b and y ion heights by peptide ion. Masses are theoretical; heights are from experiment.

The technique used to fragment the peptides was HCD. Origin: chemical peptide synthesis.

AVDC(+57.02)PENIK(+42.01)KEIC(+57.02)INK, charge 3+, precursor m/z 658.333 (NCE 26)
-----
- 147.113  2 <y1>
- 171.113  13 <b2>
- 261.156  3 <y2>
- 286.140  6 <b3>
- 446.170  2 <b4>
- 534.270  3 <y4>
- 647.354  2 <y5>
- 651.366  3 <y10^2>
- 715.887  2 <y11^2>
- 764.414  60 <y12^2>
- 776.397  2 <y6>
- 844.429  25 <y13^2>
- 901.942  100 <y14^2>
- 904.492  2 <y7>
- 951.477  2 <y15^2>
- 1074.598  2 <y8>
-----

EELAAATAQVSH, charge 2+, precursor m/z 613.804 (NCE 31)
-----
- 156.077  27 <y1>
- 243.109  41 <y2>
- 259.092  100 <b2>
- 321.664  2 <y6^2>
- 342.177  26 <y3>
- 357.182  1 <y7^2>
- 372.177  39 <b3>
- 443.214  18 <b4>
- 470.236  16 <y4>
- 484.762  1 <y10^2>
- 514.251  10 <b5>
- 541.273  31 <y5>
- 585.288  4 <b6>
- 642.321  59 <y6>
- 686.336  1 <b7>
- 713.358  89 <y7>
- 784.395  93 <y8>
- 855.432  66 <y9>
- 968.516  24 <y10>
-----

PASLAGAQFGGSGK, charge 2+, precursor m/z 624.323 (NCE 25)
-----
- 147.113  2 <y1>
- 169.097  47 <b2>
- 204.134  6 <y2>
- 256.129  45 <b3>
- 291.166  3 <y3>
- 348.188  5 <y4>
- 369.213  30 <b4>
- 405.209  14 <y5>
- 440.250  37 <b5>
- 496.762  1 <y11^2>
- 497.272  4 <b6>
- 540.278  4 <y12^2>
- 552.278  18 <y6>
- 568.309  5 <b7>
- 575.796  2 <y13^2>
- 680.336  14 <y7>
- 696.367  5 <b8>
- 751.373  14 <y8>
- 808.395  100 <y9>
- 843.436  3 <b9>
- 879.432  78 <y10>
- 992.516  18 <y11>
- 1044.511  1 <b12>
- 1079.548  53 <y12>
- 1101.532  1 <b13>
- 1150.585  15 <y13>
-----

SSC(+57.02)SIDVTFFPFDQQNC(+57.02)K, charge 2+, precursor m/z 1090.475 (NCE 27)
-----
- 307.143  3 <y2>
- 335.102  3 <b3>
- 422.134  4 <b4>
- 650.245  13 <b6>
- 677.304  10 <y5>
- 749.313  5 <b7>
- 792.331  4 <y6>
- 850.361  4 <b8>
- 939.399  4 <y7>
- 1036.452  100 <y8>
- 1144.498  4 <b10>
- 1183.520  56 <y9>
- 1330.589  27 <y10>
- 1431.636  51 <y11>
- 1530.705  8 <y12>
- 1645.732  23 <y13>
-----

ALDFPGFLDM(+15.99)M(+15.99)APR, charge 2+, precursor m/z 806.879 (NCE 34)
-----
- 175.119  3 <y1>
- 185.128  35 <b2>
- 272.172  18 <y2>
- 300.155  100 <b3>
- 343.209  6 <y3>
- 433.199  1 <y7^2>
- 447.224  2 <b4>
- 490.244  3 <y4>
- 506.733  2 <y8^2>
- 544.277  1 <b5>
- 583.770  38 <y10^2>
- 601.298  2 <b6>
- 637.280  10 <y5>
- 657.305  4 <y11^2>
- 752.307  14 <y6>
- 865.391  12 <y7>
- 1012.459  5 <y8>
- 1069.480  13 <y9>
- 1166.533  24 <y10>
- 1428.629  1 <y12>
-----

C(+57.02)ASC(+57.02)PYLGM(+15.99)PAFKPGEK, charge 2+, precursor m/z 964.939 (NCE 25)
-----
- 232.075  17 <b2>
- 319.107  15 <b3>
- 430.230  100 <y4>
- 479.138  34 <b4>
- 558.325  23 <y5>
- 705.393  6 <y6>
- 725.874  28 <y13^2>
- 739.254  7 <b6>
- 776.430  4 <y7>
- 805.889  20 <y14^2>
- 849.405  32 <y15^2>
- 852.338  19 <b7>
- 873.483  62 <y8>
- 891.886  5 <b16^2>
- 909.359  6 <b8>
- 1020.518  8 <y9>
- 1056.395  29 <b9>
- 1077.540  48 <y10>
- 1190.624  17 <y11>
- 1224.485  6 <b11>
- 1371.553  11 <b12>
- 1450.740  59 <y13>
- 1499.648  9 <b13>
-----

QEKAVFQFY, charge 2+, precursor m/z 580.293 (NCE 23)
-----
- 182.081  45 <y1>
- 258.108  5 <b2>
- 329.150  100 <y2>
- 352.192  2 <b6^2>
- 416.222  32 <b7^2>
- 457.208  10 <y3>
- 489.756  57 <b8^2>
- 556.309  15 <b5>
- 604.277  12 <y4>
- 703.377  16 <b6>
- 831.436  56 <b7>
- 902.477  7 <y7>
- 978.504  14 <b8>
- 1031.520  1 <y8>
-----